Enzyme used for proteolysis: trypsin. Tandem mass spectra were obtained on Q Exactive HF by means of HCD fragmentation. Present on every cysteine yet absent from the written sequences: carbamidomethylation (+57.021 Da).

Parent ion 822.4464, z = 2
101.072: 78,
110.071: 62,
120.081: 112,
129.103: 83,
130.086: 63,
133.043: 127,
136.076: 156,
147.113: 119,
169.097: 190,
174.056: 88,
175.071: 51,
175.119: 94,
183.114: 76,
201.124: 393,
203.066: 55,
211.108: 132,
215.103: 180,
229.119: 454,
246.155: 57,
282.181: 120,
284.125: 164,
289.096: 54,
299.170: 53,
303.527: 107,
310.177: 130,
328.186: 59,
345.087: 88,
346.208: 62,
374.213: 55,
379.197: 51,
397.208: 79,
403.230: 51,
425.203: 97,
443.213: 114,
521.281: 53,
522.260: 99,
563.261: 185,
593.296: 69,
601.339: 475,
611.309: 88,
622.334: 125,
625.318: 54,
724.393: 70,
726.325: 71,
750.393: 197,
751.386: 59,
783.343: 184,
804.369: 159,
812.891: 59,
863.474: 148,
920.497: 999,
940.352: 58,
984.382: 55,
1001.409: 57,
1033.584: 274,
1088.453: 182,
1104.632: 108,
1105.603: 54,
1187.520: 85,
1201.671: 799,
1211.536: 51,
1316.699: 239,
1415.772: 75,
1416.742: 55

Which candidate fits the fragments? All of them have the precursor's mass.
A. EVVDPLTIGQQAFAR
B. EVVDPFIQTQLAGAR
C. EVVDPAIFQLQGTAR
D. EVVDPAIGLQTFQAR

Final answer: D, EVVDPAIGLQTFQAR. Compare the matched b and y ions: 10 for A, 11 for B, 14 for C and 19 for D.

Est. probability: 0.99
Labelled peaks: y_8 at 920.50; y_11 at 1201.67; y_11^2 at 601.34; b_2 at 229.12; a_2 at 201.12; y_9 at 1033.58; y_12 at 1316.70; y_6 at 750.39; int PA at 169.10; int VD at 215.10; int DPA at 284.13; y_7 at 863.47; b_2-H2O at 211.11; b_3-H2O at 310.18; y_5 at 622.33; int PAI at 282.18; b_4 at 443.21; immonium F at 120.08; y_10 at 1104.63; b_5-H2O at 522.26; b_4-H2O at 425.20; y_1 at 175.12; b_6 at 611.31; int DPAI at 397.21; immonium Q at 101.07; y_13 at 1415.77; b_7 at 724.39; b_6-H2O at 593.30; b_3 at 328.19; y_2 at 246.16; y_3 at 374.21; b_11-H2O at 1105.60; y_4 at 521.28; int GLQ at 299.17